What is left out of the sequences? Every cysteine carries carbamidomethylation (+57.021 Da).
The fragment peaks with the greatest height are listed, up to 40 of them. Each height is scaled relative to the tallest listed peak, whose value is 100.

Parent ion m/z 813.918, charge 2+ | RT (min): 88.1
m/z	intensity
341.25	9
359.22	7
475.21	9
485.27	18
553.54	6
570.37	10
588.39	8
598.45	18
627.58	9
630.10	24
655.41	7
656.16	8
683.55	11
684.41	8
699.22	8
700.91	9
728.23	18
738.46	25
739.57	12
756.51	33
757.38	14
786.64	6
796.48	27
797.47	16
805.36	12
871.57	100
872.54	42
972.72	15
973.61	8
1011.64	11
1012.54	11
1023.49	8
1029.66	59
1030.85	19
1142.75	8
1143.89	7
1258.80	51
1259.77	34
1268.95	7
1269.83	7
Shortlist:
1. LLEELGTPWLQDGR (90%)
Modifications: none; Monoisotopic mass: 1625.8413 Da; Backbone bonds with an ion: 7 of 13; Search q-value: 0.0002; Source protein: Uncharacterized protein (MXAN_3025, Q1D7Y9); Position in protein: 541-554; Protein's organism: Myxococcus xanthus; Neutral mass: 1625.821 Da; Order taken from the database: P8-W9, Q11-R14
Annotation: 475.21 y4; 485.27 b4; 570.37 a5 or y5-18; 588.39 y5; 598.45 b5; 627.58 a6 or y11-18(2+); 655.41 b6; 700.91 y12(2+); 738.46 b7-18; 739.57 b7-18 isotope; 756.51 b7; 757.38 b7 isotope; 805.36 prec-18(2+); 871.57 y7; 872.54 y7 isotope; 972.72 y8; 973.61 y8 isotope; 1011.64 y9-18 or a9; 1029.66 y9; 1030.85 y9 isotope; 1142.75 y10; 1143.89 y10 isotope

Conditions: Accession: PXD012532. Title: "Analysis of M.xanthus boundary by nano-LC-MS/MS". Sample source (organism): Myxococcus xanthus DK 1622. Colony cells at interaction zone scraped from CTT agar, sonicated in PBS, reduced/alkylated, filter desalted, trypsin in-solution digest, ZipTip C18; nano-LC C18 (Reprosil) 120 min gradient, LTQ Orbitrap Velos Pro, DDA top10 CID. Recorded for this sample: strain: DK1622; material: colony cells from interaction zone; medium: CTT agar (1.5%); pairing: wild type with wild type (non-boundary); genotype: wild type. Protease used: trypsin. Instrument used: LTQ Orbitrap Velos. Fragmentation used: CID. MS2 resolution: low (0.5 m/z tolerance).